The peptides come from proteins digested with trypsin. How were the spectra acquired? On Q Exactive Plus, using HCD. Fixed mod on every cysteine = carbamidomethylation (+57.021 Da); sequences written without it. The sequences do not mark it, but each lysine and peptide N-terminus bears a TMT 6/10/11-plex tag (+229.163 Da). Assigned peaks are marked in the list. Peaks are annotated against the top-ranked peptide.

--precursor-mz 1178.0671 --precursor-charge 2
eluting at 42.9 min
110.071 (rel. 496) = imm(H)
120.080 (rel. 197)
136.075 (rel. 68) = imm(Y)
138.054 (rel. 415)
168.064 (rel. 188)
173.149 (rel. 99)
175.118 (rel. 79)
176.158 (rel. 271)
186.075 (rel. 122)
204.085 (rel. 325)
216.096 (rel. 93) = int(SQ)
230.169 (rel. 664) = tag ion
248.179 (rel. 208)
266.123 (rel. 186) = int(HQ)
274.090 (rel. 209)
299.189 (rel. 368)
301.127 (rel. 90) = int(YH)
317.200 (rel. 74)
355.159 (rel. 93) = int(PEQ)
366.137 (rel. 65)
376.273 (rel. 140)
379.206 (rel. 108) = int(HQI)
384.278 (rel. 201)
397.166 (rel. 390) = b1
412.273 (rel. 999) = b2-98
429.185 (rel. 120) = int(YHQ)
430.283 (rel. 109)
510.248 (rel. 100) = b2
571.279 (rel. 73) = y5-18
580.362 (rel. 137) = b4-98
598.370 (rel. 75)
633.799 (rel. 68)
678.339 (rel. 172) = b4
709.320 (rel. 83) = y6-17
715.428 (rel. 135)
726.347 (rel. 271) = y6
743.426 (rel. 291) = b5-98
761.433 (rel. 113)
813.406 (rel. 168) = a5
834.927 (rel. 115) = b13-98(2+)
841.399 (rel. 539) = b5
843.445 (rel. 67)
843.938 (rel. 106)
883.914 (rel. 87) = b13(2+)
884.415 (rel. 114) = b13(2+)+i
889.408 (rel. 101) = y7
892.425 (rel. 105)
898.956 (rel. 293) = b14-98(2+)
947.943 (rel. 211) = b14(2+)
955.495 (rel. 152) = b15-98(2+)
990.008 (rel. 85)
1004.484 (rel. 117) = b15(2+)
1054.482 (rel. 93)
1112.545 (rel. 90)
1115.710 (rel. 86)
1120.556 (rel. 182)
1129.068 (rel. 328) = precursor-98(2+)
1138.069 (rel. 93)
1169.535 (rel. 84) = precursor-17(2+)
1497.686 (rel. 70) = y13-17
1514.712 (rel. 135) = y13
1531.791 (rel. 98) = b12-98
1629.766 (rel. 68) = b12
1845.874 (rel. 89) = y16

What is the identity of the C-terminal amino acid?
That is asparagine (N).

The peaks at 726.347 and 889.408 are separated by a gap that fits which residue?
The residue matching the gap of 163.061 is tyrosine (Y), residue mass 163.063.

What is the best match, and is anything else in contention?
S[Phospho]LPAYPEQASLYHQISQN [0.99]

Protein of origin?
Protein phosphatase 1 regulatory subunit 3G (si:ch211-152c8.5, A0A8M2B9X2), residues 73 to 90.